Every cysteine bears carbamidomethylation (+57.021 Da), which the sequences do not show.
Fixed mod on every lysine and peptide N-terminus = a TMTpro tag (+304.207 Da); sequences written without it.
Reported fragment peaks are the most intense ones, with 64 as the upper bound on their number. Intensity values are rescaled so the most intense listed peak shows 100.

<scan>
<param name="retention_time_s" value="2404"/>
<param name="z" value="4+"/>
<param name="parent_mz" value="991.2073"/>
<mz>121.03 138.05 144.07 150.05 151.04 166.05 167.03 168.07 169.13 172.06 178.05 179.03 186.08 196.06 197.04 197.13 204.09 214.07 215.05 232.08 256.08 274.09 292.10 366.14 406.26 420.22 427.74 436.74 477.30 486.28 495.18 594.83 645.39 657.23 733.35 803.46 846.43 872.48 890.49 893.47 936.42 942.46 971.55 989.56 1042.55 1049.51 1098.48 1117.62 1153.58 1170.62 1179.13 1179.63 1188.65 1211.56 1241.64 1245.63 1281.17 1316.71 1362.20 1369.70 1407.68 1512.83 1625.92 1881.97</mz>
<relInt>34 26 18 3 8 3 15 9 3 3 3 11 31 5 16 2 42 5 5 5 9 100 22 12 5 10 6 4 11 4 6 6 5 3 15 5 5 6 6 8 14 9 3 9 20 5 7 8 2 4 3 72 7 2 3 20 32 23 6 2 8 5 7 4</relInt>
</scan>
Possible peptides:
* TAPAGTSVQAQPVLPTDSASR, carrying O-linked sugar of composition HexNAc2Hex2NeuAc3 (+1603.551 Da) at an undetermined site	strong, 90%
Annotation:
ox HexNAc fragment: 138.05
ox HexNAc fragment: 144.07
ox HexNAc-2H2O: 168.07
int(PV-CO): 169.13
ox HexNAc-H2O: 186.08
int(PV): 197.13
ox HexNAc: 204.09
ox NeuAc-H2O: 274.09
ox NeuAc: 292.10
ox HexHexNAc: 366.14
b1: 406.26
y4: 420.22
b2: 477.30
b4: 645.39
ox HexHexNAcNeuAc: 657.23
y7: 733.35
b6: 803.46
y8: 846.43
b7-H2O: 872.48
b7: 890.49
b8-H2O: 971.55
b8: 989.56
y10: 1042.55
b9: 1117.62
y11-NH3: 1153.58
y11: 1170.62
Y0^2: 1179.63
b10: 1188.65
y12: 1241.64
Y1^2: 1281.17
b11: 1316.71
y13: 1369.70
b13: 1512.83
b14: 1625.92
y19: 1881.97

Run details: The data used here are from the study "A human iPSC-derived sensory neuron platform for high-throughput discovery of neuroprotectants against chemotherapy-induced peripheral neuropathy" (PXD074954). Biological source: Homo sapiens. The sample: run type: fraction series; extract: Fe-NTA phosphopeptide enrichment; fraction: 7. Proteolytic enzyme: trypsin. Acquisition details: instrument Orbitrap Ascend, fragmentation HCD.